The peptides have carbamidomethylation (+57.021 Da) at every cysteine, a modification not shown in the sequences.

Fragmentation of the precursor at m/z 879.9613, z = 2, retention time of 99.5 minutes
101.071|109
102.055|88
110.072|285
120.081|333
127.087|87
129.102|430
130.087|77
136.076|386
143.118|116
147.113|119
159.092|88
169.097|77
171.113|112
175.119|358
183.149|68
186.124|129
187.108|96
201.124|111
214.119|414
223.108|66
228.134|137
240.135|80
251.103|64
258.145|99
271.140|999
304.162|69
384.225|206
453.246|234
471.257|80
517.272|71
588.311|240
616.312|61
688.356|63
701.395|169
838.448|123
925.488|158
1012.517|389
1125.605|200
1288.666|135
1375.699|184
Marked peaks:
| m/z | ion |
|---|---|
| 175.119 | y1 +R |
| 304.162 | y2 +E |
| 517.272 | y4 +NV |
| 588.311 | y5 +A |
| 701.395 | y6 +I |
| 838.448 | y7 +H |
| 925.488 | y8 +S |
| 1012.517 | y9 +S |
| 1125.605 | y10 +L |
| 1288.666 | y11 +Y |
| 1375.699 | y12 +S |
| 688.356 | y12 2+ |
| 214.119 | b2 +(+43.01)-GL |
| 271.140 | b3 +G |
| 384.225 | b4 +L |
| 471.257 | b5 +S |
| 453.246 | b5-H2O |
| 616.312 | b6-H2O |
| 186.124 | a2 |
| 143.118 | int(LG-CO) |
| 171.113 | int(LG) |
| 201.124 | int(LS) |
| 223.108 | int(SY-CO) |
| 240.135 | int(GLS-H2O) |
| 251.103 | int(SY) |
| 258.145 | int(GLS) |
| 102.055 | imm. E |
| 110.072 | imm. H |
| 136.076 | imm. Y |
Potential peptides:
1) (+43.01)-GLGLSYLSSHIANVER, 99%
Modified residues: carbamylation on the N-terminus
Elemental formula: C76H123N23O25
Intensity explained: 78%
Protein match: Gelsolin (GSN, P06396)
Residues: 404-419

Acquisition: The sample was sourced from Homo sapiens. Fragmentation technique: HCD.